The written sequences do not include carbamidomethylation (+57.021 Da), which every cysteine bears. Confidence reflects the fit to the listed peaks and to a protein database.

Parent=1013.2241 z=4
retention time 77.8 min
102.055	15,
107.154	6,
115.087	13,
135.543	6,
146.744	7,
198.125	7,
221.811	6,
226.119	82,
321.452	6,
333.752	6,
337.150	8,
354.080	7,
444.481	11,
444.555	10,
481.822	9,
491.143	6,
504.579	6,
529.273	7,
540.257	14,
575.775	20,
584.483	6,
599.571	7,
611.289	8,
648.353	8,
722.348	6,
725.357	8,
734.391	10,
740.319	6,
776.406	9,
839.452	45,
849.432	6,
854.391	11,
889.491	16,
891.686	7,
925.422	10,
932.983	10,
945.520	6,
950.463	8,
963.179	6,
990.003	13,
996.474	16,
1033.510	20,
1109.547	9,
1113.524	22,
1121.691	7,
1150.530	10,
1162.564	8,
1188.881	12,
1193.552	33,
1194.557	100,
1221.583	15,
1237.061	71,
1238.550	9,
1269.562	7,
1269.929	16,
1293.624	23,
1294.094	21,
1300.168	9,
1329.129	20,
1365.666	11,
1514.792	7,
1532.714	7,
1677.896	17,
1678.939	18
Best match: (carb)-AEPQPPSGGLTDEAALSCCSDADPSTKDFLLQQTMLR - 90%
Formula: C168H269N47O63S3
Monoisotopic mass: 4048.8452 Da
Precursor mass error: +5.4 ppm
Explained intensity: 53%
Bond coverage: 12 of 36
Protein match: Lactoylglutathione lyase (GLO1, Q04760)
Species: Homo sapiens
Fragment annotation:
102.055	15 <imm. E>,
107.154	6 <?>,
115.087	13 <?>,
135.543	6 <?>,
146.744	7 <?>,
198.125	7 <PQ-CO internal>,
221.811	6 <?>,
226.119	82 <PQ internal>,
321.452	6 <?>,
333.752	6 <?>,
337.150	8 <?>,
354.080	7 <?>,
444.481	11 <?>,
444.555	10 <?>,
481.822	9 <?>,
491.143	6 <?>,
504.579	6 <?>,
529.273	7 <?>,
540.257	14 <?>,
575.775	20 <?>,
584.483	6 <?>,
599.571	7 <?>,
611.289	8 <?>,
648.353	8 <y5>,
722.348	6 <?>,
725.357	8 <?>,
734.391	10 <?>,
740.319	6 <?>,
776.406	9 <y6>,
839.452	45 <y14²⁺>,
849.432	6 <?>,
854.391	11 <?>,
889.491	16 <y7>,
891.686	7 <?>,
925.422	10 <?>,
932.983	10 <?>,
945.520	6 <?>,
950.463	8 <?>,
963.179	6 <?>,
990.003	13 <y17²⁺>,
996.474	16 <?>,
1033.510	20 <y18²⁺>,
1109.547	9 <?>,
1113.524	22 <y19²⁺>,
1121.691	7 <?>,
1150.530	10 <?>,
1162.564	8 <?>,
1188.881	12 <?>,
1193.552	33 <b12>,
1194.557	100 <y33³⁺>,
1221.583	15 <?>,
1237.061	71 <y21²⁺>,
1238.550	9 <?>,
1269.562	7 <?>,
1269.929	16 <?>,
1293.624	23 <y22²⁺>,
1294.094	21 <?>,
1300.168	9 <?>,
1329.129	20 <y23²⁺>,
1365.666	11 <?>,
1514.792	7 <?>,
1532.714	7 <?>,
1677.896	17 <y14>,
1678.939	18 <?>

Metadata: The biological material was derived from Homo sapiens. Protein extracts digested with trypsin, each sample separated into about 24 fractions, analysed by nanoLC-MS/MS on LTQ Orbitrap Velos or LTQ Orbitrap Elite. Digested with trypsin. Fragmentation mode: HCD.